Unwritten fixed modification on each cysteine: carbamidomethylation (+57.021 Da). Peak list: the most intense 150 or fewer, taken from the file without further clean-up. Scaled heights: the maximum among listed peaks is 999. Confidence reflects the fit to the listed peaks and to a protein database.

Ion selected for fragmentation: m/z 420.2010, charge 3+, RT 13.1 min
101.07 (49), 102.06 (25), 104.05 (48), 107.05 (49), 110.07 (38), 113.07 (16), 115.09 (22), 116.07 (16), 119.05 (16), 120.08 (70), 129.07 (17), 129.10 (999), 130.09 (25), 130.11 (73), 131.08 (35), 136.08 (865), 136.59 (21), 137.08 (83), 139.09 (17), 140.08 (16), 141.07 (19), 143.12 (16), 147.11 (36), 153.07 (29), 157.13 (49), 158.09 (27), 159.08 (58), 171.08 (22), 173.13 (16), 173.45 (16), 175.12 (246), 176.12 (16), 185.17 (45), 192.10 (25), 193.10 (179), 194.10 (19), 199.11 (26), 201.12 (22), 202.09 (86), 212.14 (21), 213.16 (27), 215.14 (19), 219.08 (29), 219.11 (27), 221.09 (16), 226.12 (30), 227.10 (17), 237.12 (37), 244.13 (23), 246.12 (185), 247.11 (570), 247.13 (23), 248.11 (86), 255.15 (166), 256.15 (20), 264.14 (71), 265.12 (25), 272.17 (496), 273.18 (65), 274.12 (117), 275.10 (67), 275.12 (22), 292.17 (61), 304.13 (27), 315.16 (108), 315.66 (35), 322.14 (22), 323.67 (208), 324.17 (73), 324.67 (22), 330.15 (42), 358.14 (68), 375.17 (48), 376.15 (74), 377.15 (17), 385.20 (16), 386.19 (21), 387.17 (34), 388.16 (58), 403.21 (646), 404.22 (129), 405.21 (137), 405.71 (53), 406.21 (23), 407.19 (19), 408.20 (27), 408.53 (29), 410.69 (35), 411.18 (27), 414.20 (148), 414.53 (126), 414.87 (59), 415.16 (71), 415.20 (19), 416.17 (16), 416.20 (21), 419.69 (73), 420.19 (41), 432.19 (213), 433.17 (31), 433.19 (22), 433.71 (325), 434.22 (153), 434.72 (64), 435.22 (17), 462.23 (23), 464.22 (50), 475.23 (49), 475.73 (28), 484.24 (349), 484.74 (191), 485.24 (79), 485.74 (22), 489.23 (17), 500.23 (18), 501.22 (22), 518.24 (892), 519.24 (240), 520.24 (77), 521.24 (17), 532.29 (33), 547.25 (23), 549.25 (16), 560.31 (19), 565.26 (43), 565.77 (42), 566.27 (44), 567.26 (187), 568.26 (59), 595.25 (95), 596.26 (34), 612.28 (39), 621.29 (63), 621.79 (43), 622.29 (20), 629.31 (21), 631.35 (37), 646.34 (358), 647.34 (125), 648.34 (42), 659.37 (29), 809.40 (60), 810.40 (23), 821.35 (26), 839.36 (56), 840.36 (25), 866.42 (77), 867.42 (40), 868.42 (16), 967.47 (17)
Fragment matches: 175.12 (y1 +R); 272.17 (y2 +P); 136.59 (y2 2+); 403.21 (y3 +M); 518.24 (y4 +D); 646.34 (y5 +K); 323.67 (y5 2+); 809.40 (y6 +Y); 405.21 (y6 2+); 866.42 (y7 +G); 433.71 (y7 2+); 967.47 (y8 +T); 484.24 (y8 2+); 158.09 (y1-NH3); 255.15 (y2-NH3); 385.20 (y3-H2O); 386.19 (y3-NH3); 500.23 (y4-H2O); 501.22 (y4-NH3); 629.31 (y5-NH3); 315.16 (y5-NH3 2+); 475.23 (y8-H2O 2+); 274.12 (b2-H2O); 275.10 (b2-NH3); 375.17 (b3-H2O); 376.15 (b3-NH3); 432.19 (b4-H2O); 433.17 (b4-NH3); 595.25 (b5-H2O); 839.36 (b7-NH3); 101.07 (a1); 264.14 (a2); 414.20 (parent-H2O 3+); 131.08 (internal-TG-CO); 141.07 (internal-TG-H2O); 159.08 (internal-TG); 193.10 (internal-GY-CO); 221.09 (internal-GY); 237.12 (internal-YT-CO); 244.13 (internal-KD); 247.11 (internal-YT-H2O); 265.12 (internal-YT); 292.17 (internal-YK); 304.13 (internal-YTG-H2O); 322.14 (internal-YTG); 407.19 (internal-YKD); 464.22 (internal-GYKD); 104.05 (Imm-M); 136.08 (Imm-Y); 137.08 (Imm-Y iso1); 176.12 (y1 iso1); 194.10 (internal-GY-CO iso1); 248.11 (internal-YT-H2O iso1); 256.15 (y2-NH3 iso1); 273.18 (y2 iso1); 275.12 (b2-H2O iso1); 315.66 (y5-NH3 2+ iso1); 324.17 (y5 2+ iso1); 324.67 (y5 2+ iso2); 377.15 (b3-NH3 iso1); 404.22 (y3 iso1); 405.71 (y6 2+ iso1); 406.21 (y6 2+ iso2); 414.53 (parent-H2O 3+ iso1); 414.87 (parent-H2O 3+ iso2); 415.20 (parent-H2O 3+ iso3); 433.19 (b4-H2O iso1); 434.22 (y7 2+ iso1); 434.72 (y7 2+ iso2); 435.22 (y7 2+ iso3); 475.73 (y8-H2O 2+ iso1); 484.74 (y8 2+ iso1); 485.24 (y8 2+ iso2); 485.74 (y8 2+ iso3); 519.24 (y4 iso1); 596.26 (b5-H2O iso1); 647.34 (y5 iso1); 648.34 (y5 iso2); 810.40 (y6 iso1); 840.36 (b7-NH3 iso1); 867.42 (y7 iso1); 868.42 (y7 iso2)
Proposed peptides:
#1 QYTGYKDMPR | 99%
PTMs: none; Monoisotopic mass: 1257.5812 Da; Mass error: -0.0 ppm; Explained intensity: 72%; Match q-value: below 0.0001; Neutral mass: 1257.581 Da; Stretches of unproven order: Q1-Y2

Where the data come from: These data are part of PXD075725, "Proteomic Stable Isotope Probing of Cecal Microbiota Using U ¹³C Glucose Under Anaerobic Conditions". Experimental condition: organism: mouse cecal microbiota; treatment: 100% U-13C glucose labelling; medium: deoxygenated M9 medium with 0.3 g/L sodium thioglycolate; setting: anaerobic incubation. Digest: trypsin. Fragment spectra were generated by HCD and measured on Orbitrap Fusion Lumos.